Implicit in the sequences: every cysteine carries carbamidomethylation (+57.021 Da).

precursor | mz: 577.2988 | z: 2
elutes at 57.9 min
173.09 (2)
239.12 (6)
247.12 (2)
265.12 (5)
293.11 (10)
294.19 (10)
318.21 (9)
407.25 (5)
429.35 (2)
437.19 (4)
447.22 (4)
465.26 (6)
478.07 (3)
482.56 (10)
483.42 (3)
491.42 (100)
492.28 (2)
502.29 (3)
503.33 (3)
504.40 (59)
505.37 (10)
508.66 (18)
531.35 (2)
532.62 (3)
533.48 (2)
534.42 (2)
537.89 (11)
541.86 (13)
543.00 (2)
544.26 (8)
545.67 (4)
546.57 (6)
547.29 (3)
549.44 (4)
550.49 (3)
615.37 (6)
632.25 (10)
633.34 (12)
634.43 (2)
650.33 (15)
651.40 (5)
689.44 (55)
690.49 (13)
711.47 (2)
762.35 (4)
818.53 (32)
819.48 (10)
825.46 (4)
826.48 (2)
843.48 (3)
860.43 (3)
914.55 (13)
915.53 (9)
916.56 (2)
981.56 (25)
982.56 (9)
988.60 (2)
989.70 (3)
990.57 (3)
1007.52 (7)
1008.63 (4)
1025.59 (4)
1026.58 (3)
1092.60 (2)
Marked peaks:
173.09 → b2
294.19 → y2
318.21 → b3-H2O
407.25 → y3
437.19 → a4
447.22 → b4-H2O
465.26 → b4
491.42 → y8 2+
504.40 → y4
505.37 → y4 M+1
541.86 → y9 2+
632.25 → b6-H2O
633.34 → b6-NH3
634.43 → b6-NH3 M+1
650.33 → b6
651.40 → b6 M+1
689.44 → y6
690.49 → y6 M+1
818.53 → y7
819.48 → y7 M+1
843.48 → b8-NH3
860.43 → b8
981.56 → y8
982.56 → y8 M+1
1007.52 → b9
1008.63 → b9 M+1
Potential peptides:
1. ATYENAPIFK (confidence 0.99)
Precursor error: +1.3 ppm | Matched intensity: 71% | Backbone bonds with an ion: 8 of 9 | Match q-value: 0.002 | Protein match: Uncharacterized protein (mhp565, Q5ZZZ2) | Position in protein: 100-109 | Species: Mesomycoplasma hyopneumoniae | Observed mass: 1152.583 Da

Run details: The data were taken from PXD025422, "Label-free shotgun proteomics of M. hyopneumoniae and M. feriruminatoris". Species listed for the study: Mesomycoplasma hyopneumoniae 232 and Mycoplasma feriruminatoris. The sample: strain: 232; material: cells; medium: Hayflick medium without glucose with 0.5% sodium pyruvate; time: 48 h growth. The digestion used trypsin. These are CID spectra acquired on LTQ Orbitrap Velos. Fragment masses are of low resolution, good to about 0.5 m/z.